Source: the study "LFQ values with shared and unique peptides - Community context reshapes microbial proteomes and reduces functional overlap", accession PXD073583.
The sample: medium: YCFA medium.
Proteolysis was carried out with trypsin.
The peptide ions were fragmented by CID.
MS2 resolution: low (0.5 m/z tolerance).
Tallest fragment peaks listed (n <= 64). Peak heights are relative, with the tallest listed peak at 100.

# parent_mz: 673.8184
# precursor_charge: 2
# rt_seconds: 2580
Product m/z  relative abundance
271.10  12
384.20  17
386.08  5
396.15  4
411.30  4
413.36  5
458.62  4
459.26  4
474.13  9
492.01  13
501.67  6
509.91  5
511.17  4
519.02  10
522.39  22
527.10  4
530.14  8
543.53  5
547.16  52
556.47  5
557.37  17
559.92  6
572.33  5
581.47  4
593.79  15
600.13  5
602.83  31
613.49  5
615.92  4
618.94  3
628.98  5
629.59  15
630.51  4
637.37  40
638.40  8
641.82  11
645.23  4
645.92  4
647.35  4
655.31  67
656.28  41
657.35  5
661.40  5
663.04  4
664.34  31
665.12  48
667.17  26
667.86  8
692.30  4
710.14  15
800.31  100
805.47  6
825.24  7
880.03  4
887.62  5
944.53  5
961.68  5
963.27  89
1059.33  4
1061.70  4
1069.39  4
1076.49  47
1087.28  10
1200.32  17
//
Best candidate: AAQLYYDDM(+15.99)LK
Confidence: 0.99
Alternative assignments: none found
PTMs: oxidation on M9
Cleavages seen: 8 of 10
Protein match: Metal-dependent carboxypeptidase (SAMN02745229_03509, A0A1M6DD44)
Taxon: Butyrivibrio fibrisolvens
Measured neutral mass: 1345.622 Da
Residues the ladder does not order: D8-M9
Identified fragments:
522.39 → y4
637.37 → y5
800.31 → y6
963.27 → y7
1076.49 → y8
602.83 → y9++
271.10 → b3
384.20 → b4
547.16 → b5
710.14 → b6
825.24 → b7
1087.28 → b9
1200.32 → b10
593.79 → y9-H2O++
692.30 → b6-H2O
1069.39 → b9-H2O
665.12 → parent-H2O++
638.40 → y5 13C